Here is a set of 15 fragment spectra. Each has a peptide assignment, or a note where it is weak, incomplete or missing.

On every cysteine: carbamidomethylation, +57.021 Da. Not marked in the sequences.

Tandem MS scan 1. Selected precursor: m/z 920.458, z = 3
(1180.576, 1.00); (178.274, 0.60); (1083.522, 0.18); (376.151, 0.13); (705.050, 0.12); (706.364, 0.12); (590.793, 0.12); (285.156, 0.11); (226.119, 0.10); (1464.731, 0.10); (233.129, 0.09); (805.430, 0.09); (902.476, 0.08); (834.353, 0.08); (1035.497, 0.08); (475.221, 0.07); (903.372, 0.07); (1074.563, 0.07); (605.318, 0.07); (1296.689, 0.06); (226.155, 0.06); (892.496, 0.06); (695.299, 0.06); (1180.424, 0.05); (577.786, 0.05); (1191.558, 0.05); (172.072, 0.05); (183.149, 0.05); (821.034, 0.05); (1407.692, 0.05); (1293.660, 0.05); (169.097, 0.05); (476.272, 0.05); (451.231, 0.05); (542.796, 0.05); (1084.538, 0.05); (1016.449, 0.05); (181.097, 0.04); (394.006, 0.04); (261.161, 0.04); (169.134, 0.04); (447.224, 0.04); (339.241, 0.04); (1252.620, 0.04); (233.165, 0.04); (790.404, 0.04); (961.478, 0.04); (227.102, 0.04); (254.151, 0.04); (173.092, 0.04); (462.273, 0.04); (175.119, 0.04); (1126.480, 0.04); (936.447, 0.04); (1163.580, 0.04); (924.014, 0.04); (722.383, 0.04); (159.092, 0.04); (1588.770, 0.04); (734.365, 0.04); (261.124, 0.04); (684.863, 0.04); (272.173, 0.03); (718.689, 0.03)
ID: LPKS[Phospho]PPYTAFLGNLPYDVTEESIK
How sure: 0.90
Also possible: LPKSPPYT[Phospho]AFLGNLPYDVTEESIK (0.05)
Elemental formula: C125H192N27O41P
Observed mass: 2758.352 Da
Order not shown by the fragments: L1-K3, S4-A9, F10-L11, Y16-D17, E21-K24
Matched peaks under the best match:
mz,ion
172.07,int(GN)
173.09,int(TA)
183.15,a2
226.16,int(PK)
233.13,int(PY-CO)
233.17,int(FL-CO)
261.12,int(PY)
261.16,int(FL)
285.16,int(LGN)
339.24,b3
376.15,int(PYD)
475.22,int(PYDV)
476.27,y4
542.80,b10-H3PO4 2+
590.79,y10 2+
605.32,y5
684.86,b13-H3PO4 2+
706.36,y6
790.40,b14 2+
805.43,y7
1035.50,b9
1083.52,y9
1084.54,y9 iso1
1180.58,y10
1293.66,y11
1407.69,y12
1464.73,y13

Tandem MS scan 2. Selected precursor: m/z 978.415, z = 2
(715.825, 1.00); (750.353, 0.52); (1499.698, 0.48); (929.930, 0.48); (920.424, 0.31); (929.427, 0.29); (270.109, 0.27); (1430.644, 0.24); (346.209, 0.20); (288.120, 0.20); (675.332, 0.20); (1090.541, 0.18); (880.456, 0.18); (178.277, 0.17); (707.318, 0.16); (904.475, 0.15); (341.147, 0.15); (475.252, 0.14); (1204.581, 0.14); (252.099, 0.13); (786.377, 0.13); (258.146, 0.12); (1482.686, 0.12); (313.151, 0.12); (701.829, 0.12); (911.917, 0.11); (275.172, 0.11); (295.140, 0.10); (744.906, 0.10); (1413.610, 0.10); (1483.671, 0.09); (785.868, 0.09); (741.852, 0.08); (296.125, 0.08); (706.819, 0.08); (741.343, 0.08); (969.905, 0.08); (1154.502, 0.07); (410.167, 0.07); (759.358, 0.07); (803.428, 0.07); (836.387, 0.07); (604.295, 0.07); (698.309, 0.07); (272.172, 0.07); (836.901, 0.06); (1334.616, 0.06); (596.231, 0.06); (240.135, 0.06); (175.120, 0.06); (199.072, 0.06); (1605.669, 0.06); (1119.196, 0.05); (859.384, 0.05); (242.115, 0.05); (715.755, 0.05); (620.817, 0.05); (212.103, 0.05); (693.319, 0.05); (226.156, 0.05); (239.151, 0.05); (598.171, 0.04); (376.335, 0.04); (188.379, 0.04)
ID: EGTAPS[Phospho]ENGETKAEEAQK
How sure: 0.99
Also possible: -
Elemental formula: C75H123N22O37P
Observed mass: 1954.815 Da
Order not shown by the fragments: E1-T3, A4-E7, G9-E10, Q17-K18
Matched peaks:
mz,ion
258.15,y2-NH3
270.11,b3-H2O
275.17,y2
288.12,b3
341.15,b4-H2O
346.21,y3
475.25,y4
604.30,y5
675.33,y6
701.83,y13-H3PO4 2+
750.35,y14-H3PO4 2+
785.87,y15-H3PO4 2+
786.38,y15-H3PO4 2+ iso1
803.43,y7
904.48,y8
929.43,parent-H3PO4 2+
929.93,parent-H3PO4 2+ iso1
969.91,parent-NH3 2+
1090.54,y10
1204.58,y11
1499.70,y14-H3PO4

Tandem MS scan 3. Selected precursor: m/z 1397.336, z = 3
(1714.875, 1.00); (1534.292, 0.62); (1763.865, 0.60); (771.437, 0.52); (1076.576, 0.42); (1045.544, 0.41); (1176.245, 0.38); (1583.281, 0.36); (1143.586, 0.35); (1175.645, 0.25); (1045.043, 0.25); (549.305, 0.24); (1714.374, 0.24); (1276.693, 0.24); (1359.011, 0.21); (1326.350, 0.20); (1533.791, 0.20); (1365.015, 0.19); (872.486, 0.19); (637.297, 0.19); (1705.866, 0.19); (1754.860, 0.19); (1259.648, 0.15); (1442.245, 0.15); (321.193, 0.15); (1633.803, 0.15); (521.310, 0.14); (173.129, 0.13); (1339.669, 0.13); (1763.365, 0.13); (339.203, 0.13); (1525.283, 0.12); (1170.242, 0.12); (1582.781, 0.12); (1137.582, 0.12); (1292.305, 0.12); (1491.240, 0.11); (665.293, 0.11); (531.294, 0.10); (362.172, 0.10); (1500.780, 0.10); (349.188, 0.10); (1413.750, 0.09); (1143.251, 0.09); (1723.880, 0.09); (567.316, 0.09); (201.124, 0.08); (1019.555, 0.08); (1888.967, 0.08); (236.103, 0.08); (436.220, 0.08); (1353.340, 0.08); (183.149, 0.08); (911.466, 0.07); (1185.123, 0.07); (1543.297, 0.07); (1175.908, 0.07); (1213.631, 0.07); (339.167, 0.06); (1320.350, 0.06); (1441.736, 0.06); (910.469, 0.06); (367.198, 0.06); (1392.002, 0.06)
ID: no confident match
Observed mass: 4188.986 Da

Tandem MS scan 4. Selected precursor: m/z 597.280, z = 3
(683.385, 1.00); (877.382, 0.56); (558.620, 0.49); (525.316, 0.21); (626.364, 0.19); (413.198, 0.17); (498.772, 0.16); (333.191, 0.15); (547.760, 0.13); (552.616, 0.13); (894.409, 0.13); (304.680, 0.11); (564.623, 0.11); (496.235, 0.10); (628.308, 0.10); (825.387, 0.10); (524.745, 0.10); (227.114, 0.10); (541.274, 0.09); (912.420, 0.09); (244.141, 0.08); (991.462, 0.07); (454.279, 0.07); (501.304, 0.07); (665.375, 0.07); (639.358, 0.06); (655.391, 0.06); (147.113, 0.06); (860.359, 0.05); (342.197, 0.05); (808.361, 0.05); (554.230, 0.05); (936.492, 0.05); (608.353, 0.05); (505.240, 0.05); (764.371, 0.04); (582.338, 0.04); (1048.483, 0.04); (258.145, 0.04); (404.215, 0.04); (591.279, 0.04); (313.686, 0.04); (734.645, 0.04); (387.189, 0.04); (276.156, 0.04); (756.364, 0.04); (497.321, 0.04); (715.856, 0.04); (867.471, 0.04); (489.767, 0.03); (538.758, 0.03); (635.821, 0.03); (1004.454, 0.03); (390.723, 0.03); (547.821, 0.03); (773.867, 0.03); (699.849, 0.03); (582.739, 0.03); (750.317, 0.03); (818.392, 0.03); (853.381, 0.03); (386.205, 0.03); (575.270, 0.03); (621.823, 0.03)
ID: SRPLATGPSS[Phospho]QSHQEK
How sure: 0.95
Also possible: -
Elemental formula: C70H117N24O29P
Observed mass: 1788.818 Da
Order not shown by the fragments: S1-R2, P3-L4
Matched peaks:
mz,ion
147.11,y1
227.11,b2-NH3
244.14,b2
258.15,y2-H2O
276.16,y2
304.68,b6-H2O 2+
313.69,b6 2+
333.19,b7-H2O 2+
342.20,b7 2+
386.21,y3-H2O
387.19,y3-NH3
390.72,b8 2+
404.22,y3
413.20,y7-H3PO4 2+
454.28,b4
497.32,a5
505.24,y9-H3PO4 2+
525.32,b5
541.27,y4
554.23,y9 2+
564.62,parent-H3PO4 3+
582.74,y10 2+
591.28,parent-H2O 3+
608.35,b6-H2O
626.36,b6
628.31,y5
655.39,a7
665.38,b7-H2O
683.39,b7
756.36,y6
825.39,y7-H3PO4
867.47,b9
912.42,y8-H3PO4
936.49,b10-H3PO4

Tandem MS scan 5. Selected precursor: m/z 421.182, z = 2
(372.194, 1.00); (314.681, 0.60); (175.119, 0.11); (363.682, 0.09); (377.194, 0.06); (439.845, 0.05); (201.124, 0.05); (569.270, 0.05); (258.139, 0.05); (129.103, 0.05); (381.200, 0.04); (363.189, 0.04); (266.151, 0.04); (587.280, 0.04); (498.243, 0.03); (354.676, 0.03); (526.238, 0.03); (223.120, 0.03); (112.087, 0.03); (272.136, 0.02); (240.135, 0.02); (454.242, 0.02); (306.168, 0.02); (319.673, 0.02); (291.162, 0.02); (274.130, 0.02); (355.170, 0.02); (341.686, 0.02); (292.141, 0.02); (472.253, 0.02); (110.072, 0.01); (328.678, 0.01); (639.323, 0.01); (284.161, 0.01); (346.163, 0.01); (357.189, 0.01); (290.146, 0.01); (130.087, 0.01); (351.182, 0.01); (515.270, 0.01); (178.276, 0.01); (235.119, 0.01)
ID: unknown
Observed mass: 840.349 Da

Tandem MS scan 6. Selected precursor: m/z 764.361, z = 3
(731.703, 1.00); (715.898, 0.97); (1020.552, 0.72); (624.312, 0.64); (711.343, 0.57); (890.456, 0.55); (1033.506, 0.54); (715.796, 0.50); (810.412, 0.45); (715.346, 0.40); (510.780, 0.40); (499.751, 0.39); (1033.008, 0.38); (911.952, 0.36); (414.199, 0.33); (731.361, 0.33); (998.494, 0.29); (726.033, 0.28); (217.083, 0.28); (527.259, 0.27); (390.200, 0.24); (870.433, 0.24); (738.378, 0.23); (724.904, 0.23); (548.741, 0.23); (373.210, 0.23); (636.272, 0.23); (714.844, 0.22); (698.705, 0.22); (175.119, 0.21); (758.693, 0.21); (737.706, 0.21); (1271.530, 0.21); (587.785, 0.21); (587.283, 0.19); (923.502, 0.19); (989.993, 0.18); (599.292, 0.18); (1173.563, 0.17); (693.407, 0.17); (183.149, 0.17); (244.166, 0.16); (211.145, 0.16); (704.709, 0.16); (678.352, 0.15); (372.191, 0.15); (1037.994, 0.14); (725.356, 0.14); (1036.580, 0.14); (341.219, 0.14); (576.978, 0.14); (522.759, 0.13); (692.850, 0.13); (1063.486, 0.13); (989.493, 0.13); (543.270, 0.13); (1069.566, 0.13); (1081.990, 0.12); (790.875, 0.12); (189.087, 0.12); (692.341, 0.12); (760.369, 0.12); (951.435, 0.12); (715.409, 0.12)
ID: KSES[Phospho]PFRETEPLVSPHQDK
How sure: 0.80
Also possible: KS[Phospho]ESPFRETEPLVSPHQDK (0.15)
Observed mass: 2290.061 Da
Matched peaks under the best match:
mz,ion
183.15,int(PL-CO)
189.09,int(SE-CO)
211.15,int(PL)
217.08,int(SE)
372.19,y3-H2O
390.20,y3
414.20,b4-H3PO4
510.78,y9 2+
522.76,b9-H3PO4 2+
527.26,y4
587.28,b10-H3PO4 2+
587.79,b10-H3PO4 2+ iso1
624.31,y5
636.27,b10 2+
711.34,y6
731.70,parent-H3PO4 3+
758.69,parent-NH3 3+
760.37,int(PFRETE)
790.88,b13 2+
810.41,y7
890.46,y15 2+
923.50,y8
989.49,y17-H3PO4 2+
989.99,y17-H3PO4 2+ iso1
1020.55,y9
1033.01,y18-H3PO4 2+
1033.51,y18-H3PO4 2+ iso1
1081.99,y18 2+
1173.56,b10-H3PO4
1271.53,b10

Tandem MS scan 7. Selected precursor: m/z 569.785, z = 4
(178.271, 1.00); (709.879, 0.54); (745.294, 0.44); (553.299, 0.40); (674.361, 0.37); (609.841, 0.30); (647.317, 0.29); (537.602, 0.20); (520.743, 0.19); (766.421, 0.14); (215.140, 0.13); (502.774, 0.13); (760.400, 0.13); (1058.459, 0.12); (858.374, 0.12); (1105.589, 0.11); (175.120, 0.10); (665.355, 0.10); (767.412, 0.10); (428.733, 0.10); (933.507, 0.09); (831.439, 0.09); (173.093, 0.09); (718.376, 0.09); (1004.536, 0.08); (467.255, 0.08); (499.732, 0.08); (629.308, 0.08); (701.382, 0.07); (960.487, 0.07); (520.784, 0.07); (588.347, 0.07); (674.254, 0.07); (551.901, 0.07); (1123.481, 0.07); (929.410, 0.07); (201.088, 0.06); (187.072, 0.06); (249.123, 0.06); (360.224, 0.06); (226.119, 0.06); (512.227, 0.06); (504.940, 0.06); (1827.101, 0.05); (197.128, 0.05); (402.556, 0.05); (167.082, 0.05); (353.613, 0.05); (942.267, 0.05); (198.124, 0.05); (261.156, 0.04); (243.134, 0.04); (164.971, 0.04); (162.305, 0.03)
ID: none found
Observed mass: 2275.111 Da

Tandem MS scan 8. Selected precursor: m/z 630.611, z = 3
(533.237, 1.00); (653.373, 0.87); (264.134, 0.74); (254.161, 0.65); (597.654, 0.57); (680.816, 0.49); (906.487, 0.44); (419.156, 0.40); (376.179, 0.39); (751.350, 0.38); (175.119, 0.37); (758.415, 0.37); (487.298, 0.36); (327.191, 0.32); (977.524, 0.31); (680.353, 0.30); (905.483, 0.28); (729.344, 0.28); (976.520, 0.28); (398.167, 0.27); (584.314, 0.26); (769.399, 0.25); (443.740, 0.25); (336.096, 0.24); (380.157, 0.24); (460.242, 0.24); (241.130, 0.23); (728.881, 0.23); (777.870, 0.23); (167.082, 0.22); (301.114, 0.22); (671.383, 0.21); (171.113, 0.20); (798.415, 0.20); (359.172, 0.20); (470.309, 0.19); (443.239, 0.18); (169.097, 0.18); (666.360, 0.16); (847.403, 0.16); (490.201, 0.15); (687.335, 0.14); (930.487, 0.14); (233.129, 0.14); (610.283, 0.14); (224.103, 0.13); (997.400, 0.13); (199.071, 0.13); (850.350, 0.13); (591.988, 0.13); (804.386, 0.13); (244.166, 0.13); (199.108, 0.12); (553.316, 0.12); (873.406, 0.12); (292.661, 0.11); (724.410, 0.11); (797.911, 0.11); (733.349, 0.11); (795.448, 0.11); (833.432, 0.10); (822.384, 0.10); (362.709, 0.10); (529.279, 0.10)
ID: APS[Phospho]PPPPGSEAAPS[Phospho]PSKR
How sure: 0.98
Also possible: -
Elemental formula: C75H122N22O31P2
Observed mass: 1888.811 Da
Order not shown by the fragments: A1-P2, P6-E10, P13-S14, P15-K17
Matched peaks:
mz,ion
169.10,b2
175.12,y1
327.19,y6-H3PO4 2+
336.10,b3
362.71,y7-H3PO4 2+
376.18,y6 2+
487.30,y4
529.28,b6-H3PO4
653.37,y6-H3PO4
680.35,y14-H3PO4 2+
680.82,y13 2+
724.41,y7-H3PO4
728.88,y15-H3PO4 2+
729.34,y14 2+
751.35,y6
777.87,y15 2+
795.45,y8-H3PO4
822.38,y7
850.35,b9-H2O
997.40,b10

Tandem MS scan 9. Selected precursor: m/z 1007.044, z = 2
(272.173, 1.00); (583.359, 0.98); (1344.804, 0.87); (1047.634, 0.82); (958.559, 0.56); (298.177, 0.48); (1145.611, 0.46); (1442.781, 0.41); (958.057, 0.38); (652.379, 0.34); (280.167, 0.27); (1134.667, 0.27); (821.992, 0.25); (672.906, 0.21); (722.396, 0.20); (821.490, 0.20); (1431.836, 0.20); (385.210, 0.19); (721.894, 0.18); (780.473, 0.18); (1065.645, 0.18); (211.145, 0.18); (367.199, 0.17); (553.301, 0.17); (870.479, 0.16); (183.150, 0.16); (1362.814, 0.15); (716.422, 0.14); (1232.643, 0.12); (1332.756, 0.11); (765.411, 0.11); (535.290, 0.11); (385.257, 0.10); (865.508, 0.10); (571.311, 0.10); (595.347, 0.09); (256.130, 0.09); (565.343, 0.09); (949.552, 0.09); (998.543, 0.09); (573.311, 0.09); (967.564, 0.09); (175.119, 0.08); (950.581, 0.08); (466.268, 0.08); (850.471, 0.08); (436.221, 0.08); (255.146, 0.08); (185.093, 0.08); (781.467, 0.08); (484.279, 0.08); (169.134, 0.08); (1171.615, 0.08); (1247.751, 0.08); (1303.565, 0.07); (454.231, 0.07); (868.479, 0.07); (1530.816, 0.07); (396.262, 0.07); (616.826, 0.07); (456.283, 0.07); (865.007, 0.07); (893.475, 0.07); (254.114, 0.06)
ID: VSSPLSPLSPGIKS[Phospho]PTIPR
How sure: 0.99
Also possible: -
Elemental formula: C87H150N23O29P
Observed mass: 2012.073 Da
Order not shown by the fragments: V1-S3, P4-L5, P7-L8, P10-S14, P15-T16
Matched peaks:
mz,ion
175.12,y1
183.15,int(PL-CO)
185.09,int(SP)
211.15,int(PL)
255.15,y2-NH3
256.13,b3-H2O
272.17,y2
280.17,int(SPL-H2O)
298.18,int(SPL)
385.21,int(SSPL)
385.26,y3
396.26,int(PGIK)
456.28,a5
466.27,b5-H2O
484.28,b5
553.30,b6-H2O
565.34,y5-H2O
571.31,b6
573.31,y10 2+
583.36,y5
595.35,int(PLSPLS)
616.83,y11 2+
652.38,y6-H3PO4
672.91,y13-H3PO4 2+
716.42,y14-H3PO4 2+
721.89,y13 2+
722.40,y13 2+ iso1
765.41,y14 2+
780.47,y7-H3PO4
781.47,y7-H3PO4 iso1
821.49,y16-H3PO4 2+
821.99,y16-H3PO4 2+ iso1
850.47,b9-H2O
865.01,y17-H3PO4 2+
865.51,y17-H3PO4 2+ iso1
868.48,b9
870.48,y16 2+
950.58,y9-H3PO4
958.06,parent-H3PO4 2+
958.56,parent-H3PO4 2+ iso1
1047.63,y10-H3PO4
1134.67,y11-H3PO4
1145.61,y10
1232.64,y11
1247.75,y12-H3PO4
1332.76,b14-H3PO4
1344.80,y13-H3PO4
1431.84,y14-H3PO4
1442.78,y13

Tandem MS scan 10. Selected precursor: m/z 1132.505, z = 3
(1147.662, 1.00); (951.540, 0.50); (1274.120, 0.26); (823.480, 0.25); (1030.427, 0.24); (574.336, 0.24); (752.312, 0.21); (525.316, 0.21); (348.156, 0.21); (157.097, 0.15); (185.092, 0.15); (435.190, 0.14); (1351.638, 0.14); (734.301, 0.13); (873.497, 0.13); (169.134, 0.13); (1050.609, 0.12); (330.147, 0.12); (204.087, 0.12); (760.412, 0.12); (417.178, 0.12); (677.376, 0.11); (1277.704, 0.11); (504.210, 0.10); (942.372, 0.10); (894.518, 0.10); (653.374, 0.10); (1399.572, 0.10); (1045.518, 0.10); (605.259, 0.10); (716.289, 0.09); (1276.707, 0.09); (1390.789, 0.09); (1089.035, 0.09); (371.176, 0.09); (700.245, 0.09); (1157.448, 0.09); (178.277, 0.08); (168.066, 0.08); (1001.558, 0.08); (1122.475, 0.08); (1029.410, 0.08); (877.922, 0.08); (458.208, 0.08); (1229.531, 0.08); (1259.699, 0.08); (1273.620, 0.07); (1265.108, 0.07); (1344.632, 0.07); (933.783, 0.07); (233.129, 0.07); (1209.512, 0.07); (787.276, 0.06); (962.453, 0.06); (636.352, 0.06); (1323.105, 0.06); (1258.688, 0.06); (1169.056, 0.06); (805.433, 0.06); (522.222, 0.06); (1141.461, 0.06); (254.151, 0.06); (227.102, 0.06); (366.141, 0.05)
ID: SPYSSTEPLCS[Phospho]PSESDSDLEPVGAGIQHLQK
How sure: 0.55
Also possible: SPYSSTEPLCSPSESDS[Phospho]DLEPVGAGIQHLQK (0.15); SPYSSTEPLCSPSES[Phospho]DSDLEPVGAGIQHLQK (0.15); SPYSSTEPLCSPS[Phospho]ESDSDLEPVGAGIQHLQK (0.15)
Observed mass: 3394.493 Da
Matched peaks under the best match:
mz,ion
157.10,a2
185.09,b2
227.10,int(EP)
254.15,int(PVG)
330.15,b3-H2O
348.16,b3
371.18,int(PLC)
417.18,b4-H2O
435.19,b4
504.21,b5-H2O
522.22,b5
525.32,y4
574.34,y11 2+
605.26,b6-H2O
636.35,y5-NH3
653.37,y5
734.30,b7-H2O
752.31,b7
823.48,y7
894.52,y8
951.54,y9
962.45,b9
1045.52,y20-NH3 2+
1050.61,y10
1122.48,b10
1147.66,y11
1258.69,y12-H2O
1259.70,y12-H2O iso1
1273.62,y24-H3PO4 2+
1276.71,y12
1277.70,y12 iso1

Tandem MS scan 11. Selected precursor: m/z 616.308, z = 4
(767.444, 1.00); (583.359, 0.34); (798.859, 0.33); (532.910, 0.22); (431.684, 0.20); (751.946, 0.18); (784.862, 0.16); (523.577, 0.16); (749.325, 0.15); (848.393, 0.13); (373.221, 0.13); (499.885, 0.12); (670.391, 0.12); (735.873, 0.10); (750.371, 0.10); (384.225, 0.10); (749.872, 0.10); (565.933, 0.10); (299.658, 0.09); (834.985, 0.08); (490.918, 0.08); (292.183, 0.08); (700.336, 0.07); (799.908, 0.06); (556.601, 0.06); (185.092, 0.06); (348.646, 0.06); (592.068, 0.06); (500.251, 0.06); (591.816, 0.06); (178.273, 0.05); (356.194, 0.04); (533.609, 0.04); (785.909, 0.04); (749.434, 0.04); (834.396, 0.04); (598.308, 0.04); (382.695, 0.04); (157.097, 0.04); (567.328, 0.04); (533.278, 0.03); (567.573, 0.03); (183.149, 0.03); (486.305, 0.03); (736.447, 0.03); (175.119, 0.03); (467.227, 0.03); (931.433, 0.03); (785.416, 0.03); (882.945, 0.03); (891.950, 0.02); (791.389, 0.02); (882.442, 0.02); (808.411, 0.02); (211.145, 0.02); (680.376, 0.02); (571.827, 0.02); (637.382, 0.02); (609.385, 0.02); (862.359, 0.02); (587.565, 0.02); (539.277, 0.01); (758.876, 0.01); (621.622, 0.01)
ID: SRERS[Phospho]PS[Phospho]PLRGNVVPSPLPTR
How sure: 0.95
Also possible: -
Elemental formula: C98H170N34O36P2
Observed mass: 2461.203 Da
Order not shown by the fragments: S1-S5, P6-S7, P8-N12, P19-T20
Matched peaks:
mz,ion
157.10,int(PS-CO)
175.12,y1
183.15,int(PL-CO)
185.09,int(PS)
211.15,int(PL)
292.18,y5 2+
299.66,b5-H3PO4 2+
348.65,b5 2+
356.19,y3-NH3
373.22,y3
384.23,y7 2+
431.68,b7-H3PO4 2+
486.31,y4
499.89,b12 3+
532.91,b13 3+
565.93,b14 3+
583.36,y5
591.82,parent-H3PO4 4+
592.07,parent-H3PO4 4+ iso1
598.31,b5-H3PO4
637.38,int(PLRGNV)
670.39,y6
700.34,b12-H3PO4 2+
749.33,b12 2+
749.43,y7-H2O
749.87,b13-H3PO4 2+
750.37,b13-H3PO4 2+ iso1
751.95,y14 2+
767.44,y7
798.86,b13 2+
834.99,y16-H3PO4 2+
848.39,b14 2+
862.36,b7-H3PO4
931.43,b16-H2O 2+

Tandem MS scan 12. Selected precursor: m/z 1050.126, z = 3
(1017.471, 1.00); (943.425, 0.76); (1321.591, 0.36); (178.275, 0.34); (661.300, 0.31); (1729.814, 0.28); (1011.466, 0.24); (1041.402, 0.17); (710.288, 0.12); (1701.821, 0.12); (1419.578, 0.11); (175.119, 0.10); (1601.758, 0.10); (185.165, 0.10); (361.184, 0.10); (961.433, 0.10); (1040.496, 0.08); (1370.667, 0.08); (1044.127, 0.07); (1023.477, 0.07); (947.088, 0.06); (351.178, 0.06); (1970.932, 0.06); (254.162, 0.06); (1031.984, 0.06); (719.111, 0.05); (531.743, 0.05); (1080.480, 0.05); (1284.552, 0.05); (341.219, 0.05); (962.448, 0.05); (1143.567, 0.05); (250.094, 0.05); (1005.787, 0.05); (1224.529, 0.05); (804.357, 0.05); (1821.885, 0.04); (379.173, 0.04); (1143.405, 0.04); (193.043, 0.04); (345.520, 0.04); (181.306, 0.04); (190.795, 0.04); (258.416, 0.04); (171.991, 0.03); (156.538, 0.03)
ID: unassigned
Observed mass: 3147.356 Da

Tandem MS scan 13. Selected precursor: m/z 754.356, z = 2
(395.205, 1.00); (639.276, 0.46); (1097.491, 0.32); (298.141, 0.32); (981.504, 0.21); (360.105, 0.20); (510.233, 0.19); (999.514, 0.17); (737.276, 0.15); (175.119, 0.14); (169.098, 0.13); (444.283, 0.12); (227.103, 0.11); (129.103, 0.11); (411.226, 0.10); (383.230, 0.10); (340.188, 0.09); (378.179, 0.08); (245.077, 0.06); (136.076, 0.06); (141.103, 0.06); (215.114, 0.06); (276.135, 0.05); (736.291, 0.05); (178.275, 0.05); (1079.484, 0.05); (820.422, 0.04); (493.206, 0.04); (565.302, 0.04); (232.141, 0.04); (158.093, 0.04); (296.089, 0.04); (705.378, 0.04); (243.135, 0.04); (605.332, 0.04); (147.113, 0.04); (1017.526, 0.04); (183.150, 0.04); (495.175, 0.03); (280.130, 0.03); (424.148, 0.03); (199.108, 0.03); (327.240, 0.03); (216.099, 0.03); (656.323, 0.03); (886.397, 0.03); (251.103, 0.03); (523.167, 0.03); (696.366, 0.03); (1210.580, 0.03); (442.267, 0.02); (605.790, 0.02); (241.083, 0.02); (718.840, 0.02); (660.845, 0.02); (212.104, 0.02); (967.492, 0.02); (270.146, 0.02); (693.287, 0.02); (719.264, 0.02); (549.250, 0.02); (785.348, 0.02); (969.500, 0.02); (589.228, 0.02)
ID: APELPNTSSS[Phospho]PSLK
How sure: 0.55
Also possible: APELPNTS[Phospho]SSPSLK (0.20); APELPNTSS[Phospho]SPSLK (0.15); APELPNT[Phospho]SSSPSLK (0.10)
Observed mass: 1506.697 Da
Matched peaks under the best match:
mz,ion
129.10,y1-H2O
141.10,a2
147.11,y1
169.10,b2
270.15,a3
280.13,b3-H2O
298.14,b3
340.19,int(PEL)
383.23,a4
411.23,b4
444.28,y4
549.25,y10 2+
605.79,y11 2+
718.84,y13 2+
785.35,y7
886.40,y8
999.51,y10-H3PO4
1079.48,y10-H2O
1097.49,y10
1210.58,y11

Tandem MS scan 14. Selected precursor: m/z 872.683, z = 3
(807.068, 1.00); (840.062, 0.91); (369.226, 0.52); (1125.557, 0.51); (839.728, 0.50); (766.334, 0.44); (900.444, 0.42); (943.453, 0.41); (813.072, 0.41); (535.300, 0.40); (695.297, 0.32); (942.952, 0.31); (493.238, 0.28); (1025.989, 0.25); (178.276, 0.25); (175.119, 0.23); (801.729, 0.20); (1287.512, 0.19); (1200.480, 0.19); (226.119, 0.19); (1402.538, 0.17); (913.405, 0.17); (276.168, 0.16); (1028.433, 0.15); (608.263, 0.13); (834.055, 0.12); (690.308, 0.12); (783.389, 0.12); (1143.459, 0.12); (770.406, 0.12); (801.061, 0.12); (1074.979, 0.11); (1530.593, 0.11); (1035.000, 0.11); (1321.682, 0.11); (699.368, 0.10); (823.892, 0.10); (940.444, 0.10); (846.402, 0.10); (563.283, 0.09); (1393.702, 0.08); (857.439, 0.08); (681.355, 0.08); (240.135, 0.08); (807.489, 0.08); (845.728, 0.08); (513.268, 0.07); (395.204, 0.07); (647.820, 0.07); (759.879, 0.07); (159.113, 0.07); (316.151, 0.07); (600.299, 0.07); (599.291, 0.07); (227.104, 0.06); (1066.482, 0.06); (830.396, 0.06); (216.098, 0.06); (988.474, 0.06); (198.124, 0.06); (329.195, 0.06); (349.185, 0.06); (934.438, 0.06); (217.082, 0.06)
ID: S[Phospho]VSKESVASMGADSGDDFASDGSSSR
How sure: 0.45
Also possible: SVSKES[Phospho]VASMGADSGDDFASDGSSSR (0.25); SVS[Phospho]KESVASMGADSGDDFASDGSSSR (0.20)
Observed mass: 2615.027 Da
Matched peaks under the best match:
mz,ion
175.12,y1
316.15,int(ESV)
349.19,y3
493.24,y5
513.27,b5-H3PO4
600.30,b6-H3PO4
608.26,y6
695.30,y7
699.37,b7-H3PO4
766.33,y8
770.41,b8-H3PO4
857.44,b9-H3PO4
913.41,y9
988.47,b10-H3PO4
1028.43,y10
1200.48,y12
1287.51,y13
1402.54,y14
1530.59,y16

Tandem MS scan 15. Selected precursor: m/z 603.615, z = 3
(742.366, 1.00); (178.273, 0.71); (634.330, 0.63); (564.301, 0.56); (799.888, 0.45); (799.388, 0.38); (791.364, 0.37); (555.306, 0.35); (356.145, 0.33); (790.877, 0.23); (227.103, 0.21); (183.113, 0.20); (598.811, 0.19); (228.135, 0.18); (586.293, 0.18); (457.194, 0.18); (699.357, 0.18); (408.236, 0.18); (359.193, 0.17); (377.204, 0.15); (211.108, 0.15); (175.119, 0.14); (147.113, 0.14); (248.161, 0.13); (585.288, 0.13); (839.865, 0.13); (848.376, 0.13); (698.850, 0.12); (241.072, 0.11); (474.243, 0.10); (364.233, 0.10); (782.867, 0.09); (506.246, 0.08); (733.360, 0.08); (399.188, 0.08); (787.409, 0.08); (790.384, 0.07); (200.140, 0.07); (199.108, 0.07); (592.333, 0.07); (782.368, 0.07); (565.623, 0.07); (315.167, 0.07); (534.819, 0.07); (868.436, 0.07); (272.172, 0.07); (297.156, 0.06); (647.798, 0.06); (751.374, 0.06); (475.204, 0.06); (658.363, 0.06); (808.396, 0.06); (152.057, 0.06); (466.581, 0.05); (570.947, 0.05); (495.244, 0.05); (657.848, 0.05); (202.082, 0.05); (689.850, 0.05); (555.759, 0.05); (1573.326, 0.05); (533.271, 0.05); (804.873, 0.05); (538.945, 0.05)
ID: LNSEAS[Phospho]PSREAINGQR
How sure: 0.90
Also possible: LNSEASPS[Phospho]REAINGQR (0.10)
Elemental formula: C69H118N25O30P
Observed mass: 1807.823 Da
Order not shown by the fragments: E4-A5, P7-R9, A11-I12, N13-Q15
Matched peaks under the best match:
mz,ion
175.12,y1
200.14,a2
202.08,int(NS)
211.11,b2-NH3
228.14,b2
297.16,b3-H2O
315.17,b3
474.24,y4
564.30,y10 2+
598.81,y11-H3PO4 2+
634.33,y12-H3PO4 2+
647.80,y11 2+
658.36,y6
698.85,y13-H3PO4 2+
699.36,y13-H3PO4 2+ iso1
742.37,y14-H3PO4 2+
787.41,y7
791.36,y14 2+
799.39,y15-H3PO4 2+
799.89,y15-H3PO4 2+ iso1
839.87,y15-NH3 2+
848.38,y15 2+

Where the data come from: The study's record names Saccharomyces cerevisiae and Homo sapiens. Instrument: Orbitrap Fusion Lumos.